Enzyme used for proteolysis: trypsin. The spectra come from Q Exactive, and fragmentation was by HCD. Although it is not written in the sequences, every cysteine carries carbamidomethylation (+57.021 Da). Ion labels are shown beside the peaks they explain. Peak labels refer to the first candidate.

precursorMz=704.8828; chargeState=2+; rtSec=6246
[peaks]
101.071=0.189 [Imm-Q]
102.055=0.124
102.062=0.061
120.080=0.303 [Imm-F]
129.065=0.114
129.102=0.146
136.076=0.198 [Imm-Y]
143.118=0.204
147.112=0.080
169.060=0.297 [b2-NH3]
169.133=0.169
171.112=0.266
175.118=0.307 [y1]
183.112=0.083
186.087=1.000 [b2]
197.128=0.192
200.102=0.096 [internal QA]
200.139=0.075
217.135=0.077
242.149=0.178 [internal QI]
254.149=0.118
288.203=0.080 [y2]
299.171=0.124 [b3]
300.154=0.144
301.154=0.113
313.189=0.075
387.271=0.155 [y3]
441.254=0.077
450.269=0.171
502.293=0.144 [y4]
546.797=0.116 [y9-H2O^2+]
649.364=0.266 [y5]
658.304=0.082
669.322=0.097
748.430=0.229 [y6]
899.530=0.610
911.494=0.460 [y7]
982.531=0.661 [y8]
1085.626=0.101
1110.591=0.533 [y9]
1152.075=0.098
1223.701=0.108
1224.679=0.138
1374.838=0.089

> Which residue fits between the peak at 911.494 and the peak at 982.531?
The spacing of 71.037 matches alanine (A), whose residue mass is 71.037.

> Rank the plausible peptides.
1) GQIQAYVFDVIR (99%)

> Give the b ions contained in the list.
b2 and b3.

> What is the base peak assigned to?
m/z 186.087 represents b2, namely the first 2 residues (GQ), charge 1+.

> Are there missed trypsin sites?
There are none.

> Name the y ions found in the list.
y1, y2, y3, y4, y5, y6, y7, y8 and y9.